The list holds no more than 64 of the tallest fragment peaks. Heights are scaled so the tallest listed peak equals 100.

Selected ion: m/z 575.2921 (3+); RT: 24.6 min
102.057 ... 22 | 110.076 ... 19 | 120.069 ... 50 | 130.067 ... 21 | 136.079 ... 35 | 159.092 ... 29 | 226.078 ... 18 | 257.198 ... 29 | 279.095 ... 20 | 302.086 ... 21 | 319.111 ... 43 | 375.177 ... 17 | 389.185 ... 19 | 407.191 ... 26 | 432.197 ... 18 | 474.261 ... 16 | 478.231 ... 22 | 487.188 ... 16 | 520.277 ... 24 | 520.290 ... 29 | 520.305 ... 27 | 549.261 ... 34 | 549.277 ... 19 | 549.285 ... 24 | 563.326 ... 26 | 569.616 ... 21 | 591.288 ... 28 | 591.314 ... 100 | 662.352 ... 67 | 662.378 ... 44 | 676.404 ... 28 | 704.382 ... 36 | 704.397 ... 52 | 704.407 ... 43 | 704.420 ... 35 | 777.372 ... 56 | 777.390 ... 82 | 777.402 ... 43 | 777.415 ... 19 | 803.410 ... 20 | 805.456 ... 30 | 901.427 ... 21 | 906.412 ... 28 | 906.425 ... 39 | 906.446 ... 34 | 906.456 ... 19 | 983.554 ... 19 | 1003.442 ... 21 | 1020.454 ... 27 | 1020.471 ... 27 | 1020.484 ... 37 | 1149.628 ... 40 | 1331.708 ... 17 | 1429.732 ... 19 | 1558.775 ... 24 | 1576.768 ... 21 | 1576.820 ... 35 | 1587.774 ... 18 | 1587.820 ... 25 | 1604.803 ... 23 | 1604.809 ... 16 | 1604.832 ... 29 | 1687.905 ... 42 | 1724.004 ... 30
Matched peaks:
| m/z | ion |
|---|---|
| 549.277 | y(4) |
| 662.352 | y(5) |
| 777.390 | y(6) |
| 906.425 | y(7) |
| 1020.471 | y(8) |
| 407.191 | b(3) |
| 520.277 | b(4) |
| 591.314 | b(5) |
| 704.397 | b(6) |
| 1331.708 | b(11) |
| 1604.809 | b(13) |
| 1003.442 | y(8)-17 |
| 389.185 | b(3)-18 |
| 1587.774 | b(13)-17 |
| 676.404 | a(6) |
| 1576.820 | a(13) |
| 569.616 | prec-17^3 |
| 159.092 | W immonium |
ID: KDYIALNEDLRSWT (more likely than not, 75%); KDYLALNEDLRSWT (less likely, 20%)

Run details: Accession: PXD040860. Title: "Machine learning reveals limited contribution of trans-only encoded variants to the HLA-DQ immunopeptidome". The sample comes from Homo sapiens. The sample: run type: fraction series; strain: IHW09090; material: HLA-homozygous B lymphoblastoid cells; medium: RPMI with 15% fetal bovine serum and sodium pyruvate; extract: HLA-DQ-bound peptides (SPVL3 antibody affinity eluate); fraction: RP-HPLC fraction 23. No protease was used to prepare these peptides. The data come from TripleTOF 5600.